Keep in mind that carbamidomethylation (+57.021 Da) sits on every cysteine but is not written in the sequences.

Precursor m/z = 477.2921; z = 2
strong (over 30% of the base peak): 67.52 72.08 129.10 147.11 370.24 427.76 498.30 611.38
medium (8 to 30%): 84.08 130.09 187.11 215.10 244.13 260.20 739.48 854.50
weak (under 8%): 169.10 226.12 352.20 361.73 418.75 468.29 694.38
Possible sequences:
- VDKLTHLK (99%)
Elemental formula: C43H76N12O12
Share of listed intensity explained: 93%
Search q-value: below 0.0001
Taxon: Pseudomonas putida
Neutral mass: 952.570 Da
Order not shown by the fragments: T5-H6
Fragment assignments: y1-H2O (129.10), V immonium (72.08), y6++ (370.24), y7++ (427.76), y5 (611.38), y1 (147.11), y4 (498.30), K-NH3 immonium (84.08), y6 (739.48), y7 (854.50), a2 (187.11), b2 (215.10), y2 (260.20), y1-NH3 (130.09), int. DK (244.13), y6-NH3++ (361.73), precursor-H2O++ (468.29), b6 (694.38), int. LTH (352.20), y7-H2O++ (418.75)

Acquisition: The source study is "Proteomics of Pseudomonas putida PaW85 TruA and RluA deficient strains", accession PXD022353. Organism(s): Pseudomonas putida KT2440. Conditions of this sample: strain: PaW85 (KT2440 isogenic); material: whole cells; genotype: rluA deletion; medium: M9 glucose + casamino acids; time: mid-log phase. Peptides were produced with trypsin as the protease. Data acquired on LTQ Orbitrap XL.